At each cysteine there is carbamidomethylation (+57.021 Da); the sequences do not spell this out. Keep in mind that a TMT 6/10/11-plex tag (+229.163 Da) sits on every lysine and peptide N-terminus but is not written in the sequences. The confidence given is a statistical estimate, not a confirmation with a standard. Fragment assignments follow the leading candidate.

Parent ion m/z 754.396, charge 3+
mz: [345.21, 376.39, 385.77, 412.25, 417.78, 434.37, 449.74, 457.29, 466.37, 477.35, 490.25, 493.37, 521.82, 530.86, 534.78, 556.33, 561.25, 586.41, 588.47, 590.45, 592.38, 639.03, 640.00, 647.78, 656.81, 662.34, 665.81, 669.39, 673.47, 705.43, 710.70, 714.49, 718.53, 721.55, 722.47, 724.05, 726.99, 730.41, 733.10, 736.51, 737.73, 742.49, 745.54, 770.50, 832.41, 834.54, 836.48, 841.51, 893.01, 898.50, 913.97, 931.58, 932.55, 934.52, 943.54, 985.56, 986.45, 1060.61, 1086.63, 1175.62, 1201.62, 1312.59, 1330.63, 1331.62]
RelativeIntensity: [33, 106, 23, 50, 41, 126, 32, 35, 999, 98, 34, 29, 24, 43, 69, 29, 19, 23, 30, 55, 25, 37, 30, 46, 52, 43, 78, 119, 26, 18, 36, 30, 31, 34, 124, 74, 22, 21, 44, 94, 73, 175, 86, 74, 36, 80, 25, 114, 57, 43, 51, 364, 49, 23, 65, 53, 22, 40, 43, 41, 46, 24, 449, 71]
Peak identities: 376.39 = y1; 477.35 = y2; 590.45 = y3; 834.54 = y5; 417.78 = y5++; 931.58 = y6; 466.37 = y6++; 1060.61 = y7; 530.86 = y7++; 1175.62 = y8; 639.03 = y9++; 345.21 = b1; 556.33 = b4; 669.39 = b5; 770.50 = b6; 841.51 = b7; 898.50 = b8; 985.56 = b9; 493.37 = b9++; 1086.63 = b10; 1201.62 = b11; 1330.63 = b12; 714.49 = b13++; 836.48 = b15++; 893.01 = b16++; 943.54 = b17++; 592.38 = b11-H2O++; 742.49 = a6; 932.55 = y6 isotope; 986.45 = b9 isotope; 1331.62 = b12 isotope
Candidates:
  DPGGITAGSTDEPPM(+15.99)LTK, confident, 99%
Chemical formula: C91[13C]8H163N21[15N]2O34S
Monoisotopic mass: 2260.1663 Da
Explained intensity: 69%
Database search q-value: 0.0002
Species: Homo sapiens
Precursor neutral mass: 2260.166 Da
Order taken from the database: P2-G4, P14-M15

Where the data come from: Sample: Homo sapiens. Sample details: run type: fraction series; strain: Jurkat; material: cells; health: T-cell acute lymphoblastic leukemia cell line; time: 4 hours; tmt channels: vehicle (DMSO) x3, ALV1 1 µM, ALV2 1 µM; fraction: 9. Proteins were proteolysed with trypsin. How were the spectra acquired? On Orbitrap Fusion Lumos, using CID. Expect fragment mass errors of up to 0.5 m/z.